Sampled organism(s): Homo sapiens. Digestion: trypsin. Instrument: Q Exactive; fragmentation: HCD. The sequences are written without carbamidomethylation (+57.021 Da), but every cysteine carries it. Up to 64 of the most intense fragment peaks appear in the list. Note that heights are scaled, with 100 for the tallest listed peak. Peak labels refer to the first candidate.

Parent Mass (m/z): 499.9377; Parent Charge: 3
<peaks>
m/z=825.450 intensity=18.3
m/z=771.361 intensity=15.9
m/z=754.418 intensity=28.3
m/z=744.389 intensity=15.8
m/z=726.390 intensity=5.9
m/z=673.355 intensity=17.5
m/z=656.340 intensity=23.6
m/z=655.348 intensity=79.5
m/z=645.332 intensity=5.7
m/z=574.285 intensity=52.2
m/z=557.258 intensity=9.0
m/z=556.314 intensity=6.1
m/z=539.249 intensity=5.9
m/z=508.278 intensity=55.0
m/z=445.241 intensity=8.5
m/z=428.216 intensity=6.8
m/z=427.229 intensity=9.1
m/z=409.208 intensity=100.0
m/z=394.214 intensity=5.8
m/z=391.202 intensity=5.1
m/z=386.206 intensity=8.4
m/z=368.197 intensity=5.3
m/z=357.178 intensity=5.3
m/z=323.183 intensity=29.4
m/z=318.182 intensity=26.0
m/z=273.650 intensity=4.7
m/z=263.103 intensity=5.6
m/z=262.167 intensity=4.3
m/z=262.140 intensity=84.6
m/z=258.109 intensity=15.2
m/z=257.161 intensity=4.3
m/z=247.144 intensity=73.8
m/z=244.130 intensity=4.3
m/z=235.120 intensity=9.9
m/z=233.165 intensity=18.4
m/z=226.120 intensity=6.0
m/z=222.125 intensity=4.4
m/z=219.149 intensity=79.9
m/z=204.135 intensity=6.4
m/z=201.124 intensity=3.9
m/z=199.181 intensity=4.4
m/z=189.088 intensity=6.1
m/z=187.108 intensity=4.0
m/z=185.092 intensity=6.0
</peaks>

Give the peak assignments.
y2 +DK 262.140
y3 +F 409.208
y4 +V 508.278
y5 +F 655.348
y6 +V 754.418
y7 +A 825.450
b2 +ST 189.088
b4 +KQ 445.241
b5 +E 574.285
b6 +V 673.355
b7 +A 744.389
y2-H2O 244.130
y3-H2O 391.202
b4-H2O 427.229
b4-NH3 428.216
b5-NH3 557.258
internal VF-CO 219.149
internal VF 247.144
internal KQ 257.161
internal QE 258.109
internal FD 263.103
internal AVF 318.182
internal QEV 357.178
internal KQE 386.206
internal FVF 394.214

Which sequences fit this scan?
STKQEVAVFVFDK - 0.99

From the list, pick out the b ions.
b2, b4, b5, b6 and b7.